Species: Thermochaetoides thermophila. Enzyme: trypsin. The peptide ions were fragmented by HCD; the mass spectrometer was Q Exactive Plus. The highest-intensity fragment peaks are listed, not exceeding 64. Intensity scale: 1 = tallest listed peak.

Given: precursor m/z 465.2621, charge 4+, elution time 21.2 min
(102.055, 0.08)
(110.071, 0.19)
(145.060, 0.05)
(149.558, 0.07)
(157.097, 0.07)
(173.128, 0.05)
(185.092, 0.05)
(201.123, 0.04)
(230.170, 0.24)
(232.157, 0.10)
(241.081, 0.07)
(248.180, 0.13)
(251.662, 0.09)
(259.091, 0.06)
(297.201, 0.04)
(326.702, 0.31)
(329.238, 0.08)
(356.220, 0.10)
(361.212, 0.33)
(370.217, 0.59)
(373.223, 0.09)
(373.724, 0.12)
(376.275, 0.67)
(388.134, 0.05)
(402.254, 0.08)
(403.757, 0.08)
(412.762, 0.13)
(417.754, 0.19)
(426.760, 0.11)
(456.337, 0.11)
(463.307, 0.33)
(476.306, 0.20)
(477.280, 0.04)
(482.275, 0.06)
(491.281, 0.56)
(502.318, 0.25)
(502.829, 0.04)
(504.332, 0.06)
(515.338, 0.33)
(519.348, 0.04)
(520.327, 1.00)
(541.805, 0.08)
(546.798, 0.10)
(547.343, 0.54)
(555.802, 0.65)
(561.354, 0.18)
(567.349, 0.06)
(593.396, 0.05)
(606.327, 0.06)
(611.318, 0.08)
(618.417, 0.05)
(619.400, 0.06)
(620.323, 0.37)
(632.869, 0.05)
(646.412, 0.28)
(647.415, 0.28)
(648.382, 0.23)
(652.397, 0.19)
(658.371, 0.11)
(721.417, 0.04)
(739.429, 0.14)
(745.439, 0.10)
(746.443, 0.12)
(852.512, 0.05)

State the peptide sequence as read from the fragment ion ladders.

Neutral precursor mass: 1857.019 Da, from m/z 465.2621 at charge 4+.

y series, read from the C-terminus, beginning at water plus a proton (19.018):
y1 376.275: +357.257 = K(+229.16)
y2 463.307: +87.032 = S
y3 520.327: +57.020 = G
y4 619.400: +99.073 = V
Subtract the last y ion from the whole peptide (MH+): 1238.63 = a stretch of undetermined residues

Series: b; read from: N-terminus; start: a proton (1.007):
b2 402.254: +401.247 = a gap consistent with A + T, after taking off the terminal +229.16
b3 515.338: +113.084 = L/I
b4 652.397: +137.059 = H
b5 739.429: +87.032 = S
b6 852.512: +113.083 = L/I

Between the cleavages of b 852.512 and y 619.400, by the precursor mass: 387.12 = a stretch of undetermined residues

These singly charged ions give only part of the sequence: [401.247 Da]LHSL[387.12 Da]VGSK[+229.1629]. L = Leu or Ile.

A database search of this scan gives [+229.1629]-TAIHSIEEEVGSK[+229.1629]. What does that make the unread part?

The gap of 401.247 is [+229.1629]-TA, calculated 401.248.
The gap of 387.12 is EEE, calculated 387.128.
Its calculated mass is 1857.025 Da, and the precursor gives 1857.019.

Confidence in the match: 99%
Fragment annotation: 102.055 [Imm-E]; 110.071 [Imm-H]; 145.060 [internal-GS]; 157.097 [internal-VG]; 173.128 [internal-SI-CO]; 201.123 [internal-SI]; 230.170 [cleaved tag]; 232.157 [y2^2+]; 241.081 [internal-EE-H2O]; 251.662 [y3-H2O^2+]; 259.091 [internal-EE]; 326.702 [b4^2+]; 361.212 [b5-H2O^2+]; 370.217 [b5^2+]; 376.275 [y1]; 388.134 [internal-EEE]; 402.254 [b2]; 417.754 [b6-H2O^2+]; 426.760 [b6^2+]; 463.307 [y2]; 482.275 [b7-H2O^2+]; 491.281 [b7^2+]; 502.318 [y3-H2O]; 515.338 [b3]; 520.327 [y3]; 546.798 [b8-H2O^2+]; 555.802 [b8^2+]; 611.318 [b9-H2O^2+]; 619.400 [y4]; 620.323 [b9^2+]; 652.397 [b4]; 721.417 [b5-H2O]; 739.429 [b5]; 852.512 [b6]